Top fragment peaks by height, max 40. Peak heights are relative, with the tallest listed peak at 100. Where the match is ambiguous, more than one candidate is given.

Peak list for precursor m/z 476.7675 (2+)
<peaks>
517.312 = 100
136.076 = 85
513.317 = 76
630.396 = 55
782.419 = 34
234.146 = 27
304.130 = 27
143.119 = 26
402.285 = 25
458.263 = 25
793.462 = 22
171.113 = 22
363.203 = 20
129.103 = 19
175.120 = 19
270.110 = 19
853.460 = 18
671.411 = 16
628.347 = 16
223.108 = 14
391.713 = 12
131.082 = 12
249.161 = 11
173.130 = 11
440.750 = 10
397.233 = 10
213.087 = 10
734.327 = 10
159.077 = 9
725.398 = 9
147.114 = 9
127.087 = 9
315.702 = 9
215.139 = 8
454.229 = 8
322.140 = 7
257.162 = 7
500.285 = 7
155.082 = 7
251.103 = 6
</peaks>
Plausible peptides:
1. VAGPDPAGLR (confidence 0.99)
Modified residues: none | Precursor error: +7.0 ppm | Bond coverage: 6 of 9 | Protein: Mercuric reductase (C3Y92_04515, A0A4P6HHE5) | Residues the ladder does not order: P6-L9
What each peak is: 143.12 [a2], 171.11 [b2], 175.12 [y1], 257.16 [y5++], 270.11 [internal GPD], 363.20 [y7++], 391.71 [y8++], 513.32 [y5], 628.35 [y6], 725.40 [y7], 782.42 [y8], 853.46 [y9]

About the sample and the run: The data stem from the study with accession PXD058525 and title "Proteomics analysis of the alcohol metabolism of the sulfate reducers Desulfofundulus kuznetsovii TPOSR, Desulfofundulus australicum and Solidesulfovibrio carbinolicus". The sample: material: cells; genotype: wild type; treatment: electron donor: methanol; dose: 20 mM; medium: sulfate basal medium with cobalt and vitamin B12; time: mid-exponential phase. Digestion of the proteins employed trypsin. Setup: Orbitrap Exploris 480, HCD.